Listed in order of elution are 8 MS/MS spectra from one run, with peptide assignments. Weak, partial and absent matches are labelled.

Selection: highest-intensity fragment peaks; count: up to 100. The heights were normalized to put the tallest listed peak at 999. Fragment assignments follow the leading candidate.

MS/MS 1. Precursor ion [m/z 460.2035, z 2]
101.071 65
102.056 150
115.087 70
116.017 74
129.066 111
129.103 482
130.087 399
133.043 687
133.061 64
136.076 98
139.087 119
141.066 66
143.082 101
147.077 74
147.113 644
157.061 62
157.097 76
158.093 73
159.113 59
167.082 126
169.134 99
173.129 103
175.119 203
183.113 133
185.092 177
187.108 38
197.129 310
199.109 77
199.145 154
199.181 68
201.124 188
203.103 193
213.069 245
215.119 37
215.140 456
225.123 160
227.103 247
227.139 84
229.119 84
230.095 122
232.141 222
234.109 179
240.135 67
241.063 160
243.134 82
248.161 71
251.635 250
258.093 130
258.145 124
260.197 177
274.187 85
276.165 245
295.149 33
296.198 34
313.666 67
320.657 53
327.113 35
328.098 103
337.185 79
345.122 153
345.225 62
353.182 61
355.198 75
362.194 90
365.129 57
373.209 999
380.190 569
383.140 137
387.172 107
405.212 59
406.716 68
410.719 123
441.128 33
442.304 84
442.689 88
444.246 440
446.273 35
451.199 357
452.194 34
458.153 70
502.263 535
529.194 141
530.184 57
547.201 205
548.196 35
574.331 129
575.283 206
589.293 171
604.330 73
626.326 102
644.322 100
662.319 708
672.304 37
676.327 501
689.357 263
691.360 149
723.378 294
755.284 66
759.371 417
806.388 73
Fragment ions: 102.056 imm. E, 129.103 y1-H2O, 130.087 y1-NH3, 133.043 a1, 147.113 y1, 230.095 a2, 258.093 b2, 258.145 y2-H2O, 327.113 b3-H2O, 345.122 b3, 355.198 y3-H2O, 373.209 y3, 380.190 y7^2+, 387.172 PSMA internal, 444.246 y4, 451.199 p-H2O^2+, 458.153 b4-H2O, 529.194 b5-H2O, 547.201 b5, 575.283 y5, 662.319 y6, 755.284 b7-H2O, 759.371 y7
Possible peptides:
1) C[Carbamidomethyl]PSMAPEK | 99%

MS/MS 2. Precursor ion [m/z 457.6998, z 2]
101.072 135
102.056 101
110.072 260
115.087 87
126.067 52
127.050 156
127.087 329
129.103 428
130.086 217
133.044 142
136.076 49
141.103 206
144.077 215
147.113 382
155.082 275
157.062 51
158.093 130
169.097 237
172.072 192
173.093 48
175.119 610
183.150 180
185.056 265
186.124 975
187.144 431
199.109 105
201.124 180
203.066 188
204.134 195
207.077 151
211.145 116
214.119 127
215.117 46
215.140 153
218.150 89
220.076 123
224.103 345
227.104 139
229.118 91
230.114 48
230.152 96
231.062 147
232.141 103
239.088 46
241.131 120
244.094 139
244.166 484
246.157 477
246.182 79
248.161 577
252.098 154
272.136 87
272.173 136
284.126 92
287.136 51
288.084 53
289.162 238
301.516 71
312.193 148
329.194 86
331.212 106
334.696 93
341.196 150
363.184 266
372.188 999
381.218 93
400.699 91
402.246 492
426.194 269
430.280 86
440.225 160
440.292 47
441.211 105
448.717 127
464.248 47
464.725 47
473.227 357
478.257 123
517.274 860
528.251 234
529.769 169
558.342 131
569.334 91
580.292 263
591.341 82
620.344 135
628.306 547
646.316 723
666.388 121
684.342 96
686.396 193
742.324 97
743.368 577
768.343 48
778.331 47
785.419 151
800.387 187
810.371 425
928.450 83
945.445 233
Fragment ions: 129.103 y1-H2O, 130.086 y1-NH3, 136.076 imm. Y, 147.113 y1, 201.124 y2-NH3, 203.066 a2, 218.150 y2, 231.062 b2, 288.084 b3, 381.218 y3, 528.251 y4, 620.344 y6-CH4SO, 684.342 y6
Possible peptides:
1) DDGVM[Oxidation]YAK | 85%

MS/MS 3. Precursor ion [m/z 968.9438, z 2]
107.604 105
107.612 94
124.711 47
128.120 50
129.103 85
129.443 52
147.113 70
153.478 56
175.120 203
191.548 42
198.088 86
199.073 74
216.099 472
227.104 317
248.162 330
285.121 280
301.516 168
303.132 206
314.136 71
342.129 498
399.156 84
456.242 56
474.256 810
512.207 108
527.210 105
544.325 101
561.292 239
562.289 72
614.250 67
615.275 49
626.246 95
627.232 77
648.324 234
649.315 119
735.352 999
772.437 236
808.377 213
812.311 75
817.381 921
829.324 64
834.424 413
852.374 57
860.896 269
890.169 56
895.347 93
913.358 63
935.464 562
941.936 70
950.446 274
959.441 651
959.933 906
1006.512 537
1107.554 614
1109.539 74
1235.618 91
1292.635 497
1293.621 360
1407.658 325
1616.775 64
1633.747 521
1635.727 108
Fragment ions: 129.103 y1-H2O, 147.113 y1, 198.088 b2-H2O, 199.073 b2-NH3, 216.099 b2, 227.104 PE internal, 248.162 y2, 285.121 b3-H2O, 303.132 b3, 314.136 SPE internal, 342.129 PED internal, 456.242 y4-H2O, 474.256 y4, 512.207 b5-NH3, 527.210 PEDGQ internal, 561.292 y5, 626.246 b6-H2O, 627.232 b6-NH3, 648.324 y6, 735.352 y7, 808.377 y16-H2O^2+, 812.311 b8-NH3, 817.381 y16^2+, 829.324 b8, 834.424 y8, 852.374 y17-NH3^2+, 860.896 y17^2+, 913.358 b9-NH3, 935.464 y9, 959.441 p-H2O^2+, 959.933 p-NH3^2+, 1006.512 y10, 1107.554 y11, 1235.618 y12, 1292.635 y13, 1407.658 y14, 1633.747 y16
Possible peptides:
1) QSSPEDGQTATVSSSPETK selected as M+1 | 99%

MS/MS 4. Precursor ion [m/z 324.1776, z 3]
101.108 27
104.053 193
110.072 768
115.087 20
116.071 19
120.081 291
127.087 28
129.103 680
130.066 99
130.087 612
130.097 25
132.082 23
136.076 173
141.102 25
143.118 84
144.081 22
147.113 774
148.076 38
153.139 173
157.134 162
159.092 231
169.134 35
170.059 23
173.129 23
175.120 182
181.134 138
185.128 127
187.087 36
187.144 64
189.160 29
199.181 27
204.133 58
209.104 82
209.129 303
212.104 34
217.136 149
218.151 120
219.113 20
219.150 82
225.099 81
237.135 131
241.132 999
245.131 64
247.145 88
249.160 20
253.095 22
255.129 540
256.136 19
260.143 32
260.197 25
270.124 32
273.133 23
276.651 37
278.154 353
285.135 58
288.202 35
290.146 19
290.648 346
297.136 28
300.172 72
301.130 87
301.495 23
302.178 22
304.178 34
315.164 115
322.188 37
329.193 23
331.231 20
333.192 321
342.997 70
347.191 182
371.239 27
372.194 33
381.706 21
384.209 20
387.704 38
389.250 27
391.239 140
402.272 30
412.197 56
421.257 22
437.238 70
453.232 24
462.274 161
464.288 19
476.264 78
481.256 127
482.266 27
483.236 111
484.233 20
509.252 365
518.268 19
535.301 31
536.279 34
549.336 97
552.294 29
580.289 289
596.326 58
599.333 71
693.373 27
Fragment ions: 101.108 imm. K, 104.053 imm. M, 110.072 imm. H, 129.103 y1-H2O, 130.087 y1-NH3, 147.113 y1, 255.129 b4^2+, 260.197 y2, 290.648 b5^2+, 300.172 y5^2+, 322.188 LHA internal, 372.194 b3, 391.239 y3, 453.232 LHAM internal, 462.274 y4, 481.256 a4, 509.252 b4, 552.294 a5, 580.289 b5, 599.333 y5
Possible peptides:
1) [Carbamidomethyl]-SNLHAMIK | 30%

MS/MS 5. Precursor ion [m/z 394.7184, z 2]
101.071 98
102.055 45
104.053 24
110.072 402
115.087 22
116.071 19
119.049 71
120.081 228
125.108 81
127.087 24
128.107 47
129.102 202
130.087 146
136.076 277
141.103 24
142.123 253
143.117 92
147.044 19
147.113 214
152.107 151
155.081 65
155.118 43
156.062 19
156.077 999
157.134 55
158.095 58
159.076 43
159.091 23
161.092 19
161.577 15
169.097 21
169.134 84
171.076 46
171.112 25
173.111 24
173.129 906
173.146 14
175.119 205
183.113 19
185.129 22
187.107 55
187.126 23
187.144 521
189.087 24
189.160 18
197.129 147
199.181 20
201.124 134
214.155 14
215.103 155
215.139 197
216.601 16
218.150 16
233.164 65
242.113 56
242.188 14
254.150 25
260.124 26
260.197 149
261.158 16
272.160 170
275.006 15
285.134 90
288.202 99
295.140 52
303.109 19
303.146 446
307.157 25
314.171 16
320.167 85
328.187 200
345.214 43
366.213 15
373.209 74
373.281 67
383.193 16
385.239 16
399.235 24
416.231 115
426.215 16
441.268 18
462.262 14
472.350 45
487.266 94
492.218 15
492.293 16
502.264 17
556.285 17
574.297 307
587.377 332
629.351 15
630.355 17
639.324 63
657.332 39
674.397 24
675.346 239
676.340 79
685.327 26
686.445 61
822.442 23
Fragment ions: 110.072 imm. H, 120.081 imm. F, 156.077 y1, 187.144 a2, 197.129 b2-H2O, 215.139 b2, 242.113 TSA-H2O internal, 254.150 SAL-H2O internal, 260.124 TSA internal, 272.160 SAL internal, 285.134 y2-H2O, 303.146 y2, 345.214 a4, 373.209 b4, 416.231 y3, 487.266 y4, 556.285 y5-H2O, 574.297 y5, 657.332 y6-H2O, 675.346 y6
Possible peptides:
1) LTSALFH | 50%
2) LTSAIFH | 50%
I/L variants: identical fragment masses.

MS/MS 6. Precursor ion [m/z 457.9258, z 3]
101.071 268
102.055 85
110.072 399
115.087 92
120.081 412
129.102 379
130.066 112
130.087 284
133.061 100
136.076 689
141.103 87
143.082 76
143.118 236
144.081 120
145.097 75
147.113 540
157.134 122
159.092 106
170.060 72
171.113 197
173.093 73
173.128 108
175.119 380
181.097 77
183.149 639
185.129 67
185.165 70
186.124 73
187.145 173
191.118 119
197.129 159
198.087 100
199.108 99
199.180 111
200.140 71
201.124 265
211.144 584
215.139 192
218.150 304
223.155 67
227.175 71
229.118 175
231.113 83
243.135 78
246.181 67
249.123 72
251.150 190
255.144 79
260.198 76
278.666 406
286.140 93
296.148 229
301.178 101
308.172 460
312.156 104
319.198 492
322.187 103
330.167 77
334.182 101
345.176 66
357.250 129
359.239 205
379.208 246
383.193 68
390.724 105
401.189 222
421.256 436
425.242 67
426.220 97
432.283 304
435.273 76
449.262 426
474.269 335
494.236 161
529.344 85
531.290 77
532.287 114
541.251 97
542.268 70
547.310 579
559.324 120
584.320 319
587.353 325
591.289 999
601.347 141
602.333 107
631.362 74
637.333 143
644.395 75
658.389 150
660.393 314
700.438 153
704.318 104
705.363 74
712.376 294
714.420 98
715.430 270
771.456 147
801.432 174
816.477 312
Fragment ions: 101.071 imm. Q, 110.072 imm. H, 129.102 y1-H2O, 130.087 y1-NH3, 136.076 imm. Y, 143.118 a2, 147.113 y1, 171.113 b2, 200.140 y2-H2O, 201.124 y2-NH3, 218.150 y2, 308.172 b3, 312.156 DIT-H2O internal, 319.198 y3, 322.187 y6-NH3^2+, 330.167 DIT internal, 421.256 b4, 432.283 y4, 547.310 y5, 584.320 b5, 660.393 y6, 712.376 b6
Possible peptides:
1) AVHLYQLDITAK | 99%

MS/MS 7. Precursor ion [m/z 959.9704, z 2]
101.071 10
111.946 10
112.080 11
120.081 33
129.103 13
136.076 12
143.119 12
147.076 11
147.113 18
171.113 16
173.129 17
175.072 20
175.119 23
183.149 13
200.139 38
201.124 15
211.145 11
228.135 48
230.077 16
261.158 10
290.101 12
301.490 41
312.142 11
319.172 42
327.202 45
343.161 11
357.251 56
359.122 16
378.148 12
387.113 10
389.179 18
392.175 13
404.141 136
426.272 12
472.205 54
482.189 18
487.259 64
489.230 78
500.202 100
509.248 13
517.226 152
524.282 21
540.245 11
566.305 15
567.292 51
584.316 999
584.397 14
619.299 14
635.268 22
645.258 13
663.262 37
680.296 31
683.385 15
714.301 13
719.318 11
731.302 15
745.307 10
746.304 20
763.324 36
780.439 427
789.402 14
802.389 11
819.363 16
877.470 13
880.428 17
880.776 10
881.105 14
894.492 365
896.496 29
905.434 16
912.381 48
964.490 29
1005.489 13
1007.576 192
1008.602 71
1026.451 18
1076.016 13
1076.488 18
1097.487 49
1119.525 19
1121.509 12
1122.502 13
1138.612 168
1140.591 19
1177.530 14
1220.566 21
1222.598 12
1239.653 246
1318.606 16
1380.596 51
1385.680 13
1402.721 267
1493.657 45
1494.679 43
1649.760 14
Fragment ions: 101.071 imm. Q, 143.119 a2, 171.113 b2, 175.119 y1, 327.202 b4, 392.175 y3, 426.272 b5, 619.299 y5, 789.402 y7, 1119.525 y10, 1220.566 y11, 1380.596 y12, 1493.657 y13, 1649.760 y15
Possible peptides:
1) AVVGVLC[Carbamidomethyl]TDSQGLNLGC[Carbamidomethyl]R | 85%

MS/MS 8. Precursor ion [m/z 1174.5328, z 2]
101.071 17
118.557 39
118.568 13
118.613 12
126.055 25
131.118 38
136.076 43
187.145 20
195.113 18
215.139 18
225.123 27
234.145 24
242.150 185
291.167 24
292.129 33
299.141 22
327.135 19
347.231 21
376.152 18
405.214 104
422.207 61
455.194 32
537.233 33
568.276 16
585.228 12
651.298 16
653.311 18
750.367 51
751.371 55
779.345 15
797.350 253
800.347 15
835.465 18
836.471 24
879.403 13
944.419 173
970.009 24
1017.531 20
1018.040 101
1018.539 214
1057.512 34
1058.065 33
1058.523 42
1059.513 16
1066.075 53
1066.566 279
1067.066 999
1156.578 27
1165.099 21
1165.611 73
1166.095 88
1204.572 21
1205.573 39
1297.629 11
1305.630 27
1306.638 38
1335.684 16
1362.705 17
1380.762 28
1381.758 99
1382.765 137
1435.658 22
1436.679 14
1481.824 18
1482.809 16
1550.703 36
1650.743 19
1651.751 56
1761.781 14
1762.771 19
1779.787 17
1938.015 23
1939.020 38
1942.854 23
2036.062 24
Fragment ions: 101.071 imm. Q, 136.076 imm. Y, 225.123 b2-NH3, 234.145 y2, 242.150 b2, 291.167 y3, 376.152 PYD internal, 405.214 b3, 422.207 y4, 455.194 QYY internal, 537.233 y5, 568.276 b4, 653.311 y11^2+, 779.345 y7-H2O, 797.350 y7, 944.419 y8, 1057.512 y9, 1058.523 y9 isotope, 1204.572 y10, 1205.573 y10 isotope, 1305.630 y11, 1306.638 y11 isotope, 1550.703 b12, 1650.743 y14, 1651.751 y14 isotope, 1761.781 y15-H2O, 1762.771 y15-NH3, 1779.787 y15, 1942.854 y16
Possible peptides:
1) IQYYQ[Deamidated]TDETFIFPYDMGSK selected as M+1 | 90%

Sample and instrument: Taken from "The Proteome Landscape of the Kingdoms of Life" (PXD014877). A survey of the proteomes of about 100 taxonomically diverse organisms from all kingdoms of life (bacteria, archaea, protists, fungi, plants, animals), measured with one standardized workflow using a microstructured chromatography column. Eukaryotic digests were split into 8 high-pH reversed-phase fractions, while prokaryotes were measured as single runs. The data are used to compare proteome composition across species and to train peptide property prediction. Recorded for this sample: organism: Gallus gallus; fraction: high-pH fraction 7. The digestion used trypsin. The measurements used Q Exactive as the mass spectrometer and HCD for fragmentation.